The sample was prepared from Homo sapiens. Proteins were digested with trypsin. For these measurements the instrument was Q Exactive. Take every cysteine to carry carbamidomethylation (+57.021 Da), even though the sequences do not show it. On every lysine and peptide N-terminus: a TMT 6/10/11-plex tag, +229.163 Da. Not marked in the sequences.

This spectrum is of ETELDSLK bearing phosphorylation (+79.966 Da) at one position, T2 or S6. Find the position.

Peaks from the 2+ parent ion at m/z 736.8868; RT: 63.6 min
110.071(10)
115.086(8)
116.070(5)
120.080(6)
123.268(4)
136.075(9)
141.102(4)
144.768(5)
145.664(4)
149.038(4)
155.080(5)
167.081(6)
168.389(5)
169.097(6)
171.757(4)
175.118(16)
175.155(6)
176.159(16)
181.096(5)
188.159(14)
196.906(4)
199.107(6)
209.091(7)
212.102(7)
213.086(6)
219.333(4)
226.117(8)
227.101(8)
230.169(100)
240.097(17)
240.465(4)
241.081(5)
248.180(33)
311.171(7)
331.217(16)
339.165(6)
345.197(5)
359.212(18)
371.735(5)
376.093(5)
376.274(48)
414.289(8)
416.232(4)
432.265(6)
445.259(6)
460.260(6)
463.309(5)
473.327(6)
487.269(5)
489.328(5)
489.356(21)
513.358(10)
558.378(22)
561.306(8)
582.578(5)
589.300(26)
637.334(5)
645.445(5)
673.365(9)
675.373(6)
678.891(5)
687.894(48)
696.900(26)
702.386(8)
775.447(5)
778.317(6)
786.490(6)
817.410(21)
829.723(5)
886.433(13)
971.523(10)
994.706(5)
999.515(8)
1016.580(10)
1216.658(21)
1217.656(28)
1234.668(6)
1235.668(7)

With the modification at S6, the peptide reads ETELDS[Phospho]LK. The assignment to S6 agrees with b3 at 589.300, b4 at 702.386 and b5 at 817.410, while the assignment to T2 does not.

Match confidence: almost certain
Ions assigned:
| m/z | ion |
|---|---|
| 230.169 | whole tag |
| 331.217 | a1 |
| 359.212 | b1 |
| 376.274 | y1 |
| 432.265 | a2 |
| 460.260 | b2 |
| 489.356 | y2 |
| 558.378 | y3-H3PO4 |
| 561.306 | a3 |
| 589.300 | b3 |
| 687.894 | precursor-H3PO4^2 |
| 702.386 | b4 |
| 786.490 | y5-H3PO4 |
| 817.410 | b5 |
| 886.433 | b6-H3PO4 |
| 999.515 | b7-H3PO4 |
| 1016.580 | y7-H3PO4 |